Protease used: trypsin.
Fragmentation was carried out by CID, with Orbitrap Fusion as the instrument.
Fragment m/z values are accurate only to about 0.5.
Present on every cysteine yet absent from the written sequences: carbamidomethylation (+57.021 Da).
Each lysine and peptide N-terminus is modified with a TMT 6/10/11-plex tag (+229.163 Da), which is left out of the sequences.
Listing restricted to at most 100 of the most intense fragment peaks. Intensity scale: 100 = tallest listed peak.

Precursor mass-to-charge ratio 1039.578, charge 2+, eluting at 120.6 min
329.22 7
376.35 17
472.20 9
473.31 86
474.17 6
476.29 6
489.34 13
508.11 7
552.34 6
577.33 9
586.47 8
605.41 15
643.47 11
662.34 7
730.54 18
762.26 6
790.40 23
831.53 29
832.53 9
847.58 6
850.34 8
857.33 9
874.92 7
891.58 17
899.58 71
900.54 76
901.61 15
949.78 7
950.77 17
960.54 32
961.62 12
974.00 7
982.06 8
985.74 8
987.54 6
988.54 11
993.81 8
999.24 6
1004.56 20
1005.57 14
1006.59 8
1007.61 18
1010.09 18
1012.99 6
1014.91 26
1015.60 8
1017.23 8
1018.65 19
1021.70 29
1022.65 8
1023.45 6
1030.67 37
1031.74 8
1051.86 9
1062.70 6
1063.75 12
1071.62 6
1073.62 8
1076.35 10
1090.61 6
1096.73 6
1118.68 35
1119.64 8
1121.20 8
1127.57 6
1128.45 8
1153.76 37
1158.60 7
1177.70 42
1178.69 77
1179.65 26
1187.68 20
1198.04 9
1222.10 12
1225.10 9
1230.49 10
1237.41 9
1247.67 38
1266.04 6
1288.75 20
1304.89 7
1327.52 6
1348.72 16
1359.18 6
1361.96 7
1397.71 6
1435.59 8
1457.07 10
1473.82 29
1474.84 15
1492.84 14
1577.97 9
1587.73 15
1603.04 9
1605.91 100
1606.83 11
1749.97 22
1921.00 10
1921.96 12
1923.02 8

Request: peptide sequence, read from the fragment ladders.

The precursor ion (m/z 1039.578, charge 2+) has a neutral mass of 2077.141 Da.

y-ion series, C-terminus onward, starting at 19.018 (water plus a proton):
y1 376.35: +357.33 = K(+229.16)
y2 473.31: +96.96 = P
y3 586.47: +113.16 = L/I
y4 643.47: +57.00 = G
y5 730.54: +87.07 = S
y6 831.53: +100.99 = T
y7 960.54: +129.01 = E
y8 1073.62: +113.08 = L/I
y9 1187.68: +114.06 = N
y10 1288.75: +101.07 = T
y12 1473.82: +185.07 = possibly A + N, or G + Q (order not shown)
y14 1749.97: +276.15 = possibly E + F, or E + M(+15.99), or L/I + Y (order not shown)
Remaining mass between the last y ion and MH+: 328.18 = V with the terminal +229.16

Here is the b series, read from the N-terminus and starting from a proton (1.007):
b1 329.22: +328.21 = V with the terminal +229.16
b2 476.29: +147.07 = F
b3 605.41: +129.12 = E
b4 662.34: +56.93 = G
b5 790.40: +128.06 = Q
b6 891.58: +101.18 = T
b7 1005.57: +113.99 = N
b8 1118.68: +113.11 = L/I
b9 1247.67: +128.99 = E
b10 1348.72: +101.05 = T
b12 1492.84: +144.12 = possibly G + S (order not shown)
b13 1605.91: +113.07 = L/I
The whole peptide (MH+ - H2O) lies 454.23 above the last b ion, matching possibly K(+229.16) + P (order not shown)

Match: VFEGQTNIETSGLPK, calculated mass 2077.146 Da. Telling L from I takes more than these masses.

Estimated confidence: 0.99
Fragment annotation:
1605.91: b13
473.31: y2
1247.67: b9
1030.67: p-18^2
1118.68: b8
960.54: y7
831.53: y6
1473.82: y12
790.40: b5
1749.97: y14
1288.75: y10
1187.68: y9
730.54: y5
376.35: y1
891.58: b6
1348.72: b10
1474.84: y12 13C
605.41: b3
1005.57: b7
1492.84: b12
961.62: y7 13C
1606.83: b13 13C
988.54: b7-17
643.47: y4
577.33: a3
832.53: y6 13C
1073.62: y8
1006.59: b7 13C
586.47: y3
1119.64: b8 13C
329.22: b1
662.34: b4
474.17: y2 13C
1090.61: a8
987.54: b7-18
476.29: b2